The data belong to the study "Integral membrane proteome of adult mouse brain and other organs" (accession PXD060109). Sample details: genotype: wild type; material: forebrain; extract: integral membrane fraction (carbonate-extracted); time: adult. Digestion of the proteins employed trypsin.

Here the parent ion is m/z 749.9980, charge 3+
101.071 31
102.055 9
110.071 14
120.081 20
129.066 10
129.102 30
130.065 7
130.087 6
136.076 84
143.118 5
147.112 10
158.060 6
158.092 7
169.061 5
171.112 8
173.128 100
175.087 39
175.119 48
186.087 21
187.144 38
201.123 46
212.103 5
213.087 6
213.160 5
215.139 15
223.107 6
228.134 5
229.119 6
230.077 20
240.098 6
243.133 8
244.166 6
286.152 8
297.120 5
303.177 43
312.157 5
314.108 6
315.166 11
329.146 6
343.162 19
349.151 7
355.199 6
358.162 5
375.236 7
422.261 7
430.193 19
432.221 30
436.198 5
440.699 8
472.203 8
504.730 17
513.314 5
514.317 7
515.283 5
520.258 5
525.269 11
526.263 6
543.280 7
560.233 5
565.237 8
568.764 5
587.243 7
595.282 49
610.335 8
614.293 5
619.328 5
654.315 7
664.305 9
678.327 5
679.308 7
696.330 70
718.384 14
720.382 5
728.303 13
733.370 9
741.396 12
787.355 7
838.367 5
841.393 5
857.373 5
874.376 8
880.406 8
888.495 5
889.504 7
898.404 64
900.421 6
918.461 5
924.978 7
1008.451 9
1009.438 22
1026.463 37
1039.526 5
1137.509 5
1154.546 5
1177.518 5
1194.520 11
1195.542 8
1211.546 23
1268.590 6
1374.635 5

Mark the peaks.
* 175.12 = y_1
* 303.18 = y_2
* 432.22 = y_3
* 595.28 = y_4
* 696.33 = y_5
* 898.40 = y_6
* 1026.46 = y_7
* 1211.55 = y_9
* 201.12 = b_2
* 315.17 = b_3
* 430.19 = b_4
* 543.28 = b_5
* 874.38 = b_8
* 158.09 = y_1-17
* 286.15 = y_2-17
* 679.31 = y_5-17
* 440.70 = y_6-18^2
* 1008.45 = y_7-18
* 1009.44 = y_7-17
* 504.73 = y_7-18^2
* 568.76 = y_8-18^2
* 1194.52 = y_9-17
* 525.27 = b_5-18
* 654.32 = b_6-18
* 173.13 = a_2
* 515.28 = a_5
* 186.09 = int(GQ)
* 215.14 = int(LE-28)
* 229.12 = int(DL)
* 230.08 = int(ND)
* 243.13 = int(LE)
* 329.15 = int(VND)
* 343.16 = int(NDL)
* 349.15 = int(YGQ)
* 358.16 = int(DLE)
* 472.20 = int(NDLE)
* 101.07 = Imm-Q
* 102.06 = Imm-E
* 136.08 = Imm-Y

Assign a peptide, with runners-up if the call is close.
{"TVNDLEDSYGQQW[Oxidation]TYEQR": "strong"}

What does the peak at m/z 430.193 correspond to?
The ion observed at m/z 430.193 is b_4. It represents the first 4 residues (TVND), charge 1+.

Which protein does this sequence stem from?
Sodium/potassium-transporting ATPase subunit alpha-3 (Atp1a3, Q6PIC6), residues 884 to 901.

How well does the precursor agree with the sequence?
Calculated m/z 749.9978 implies an error of +0.2 ppm.